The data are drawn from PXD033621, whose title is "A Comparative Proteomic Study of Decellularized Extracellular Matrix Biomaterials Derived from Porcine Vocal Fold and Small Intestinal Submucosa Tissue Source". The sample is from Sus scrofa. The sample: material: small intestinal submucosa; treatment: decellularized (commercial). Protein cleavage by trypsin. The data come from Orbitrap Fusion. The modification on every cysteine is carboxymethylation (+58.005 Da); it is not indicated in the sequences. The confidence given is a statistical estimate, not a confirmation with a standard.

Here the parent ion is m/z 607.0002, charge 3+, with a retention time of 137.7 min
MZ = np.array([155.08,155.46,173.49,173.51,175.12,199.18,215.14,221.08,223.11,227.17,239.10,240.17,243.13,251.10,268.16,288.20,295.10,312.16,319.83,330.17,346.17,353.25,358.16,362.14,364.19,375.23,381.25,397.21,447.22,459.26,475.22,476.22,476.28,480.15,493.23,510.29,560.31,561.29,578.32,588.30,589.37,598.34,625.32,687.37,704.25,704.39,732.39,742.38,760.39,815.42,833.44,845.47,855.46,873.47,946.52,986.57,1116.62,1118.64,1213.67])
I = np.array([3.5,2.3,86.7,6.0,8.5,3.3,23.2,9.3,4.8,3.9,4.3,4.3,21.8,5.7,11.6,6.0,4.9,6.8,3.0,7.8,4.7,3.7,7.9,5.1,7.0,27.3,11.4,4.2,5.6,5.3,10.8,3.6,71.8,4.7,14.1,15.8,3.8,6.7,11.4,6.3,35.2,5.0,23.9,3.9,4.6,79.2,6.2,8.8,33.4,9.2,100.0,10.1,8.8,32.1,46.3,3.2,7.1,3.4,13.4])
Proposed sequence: LESYLPGILEDITSIR - 99%
Mods: none; Monoisotopic mass: 1817.9775 Da; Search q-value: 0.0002; Stretches of unproven order: L1-E2
Fragment ions:
internal-PG: 155.08
y1: 175.12
internal-IL-CO: 199.18
a2: 215.14
internal-SY-CO: 223.11
internal-IL: 227.17
b2: 243.13
internal-SY: 251.10
internal-LPG: 268.16
y2: 288.20
b3-H2O: 312.16
b3: 330.17
internal-SYL-H2O: 346.17
internal-LED: 358.16
internal-SYL: 364.19
y3: 375.23
internal-LPGI: 381.25
y4-NH3: 459.26
b4-H2O: 475.22
y4: 476.28
b4: 493.23
internal-PGILE: 510.29
b5-H2O: 588.30
y5: 589.37
y11-H2O²⁺: 598.34
internal-PGILED: 625.32
y6-NH3: 687.37
y6: 704.39
a7: 732.39
b7-H2O: 742.38
b7: 760.39
y7-H2O: 815.42
y7: 833.44
a8: 845.47
b8-H2O: 855.46
b8: 873.47
y8: 946.52
y10: 1116.62
y11: 1213.67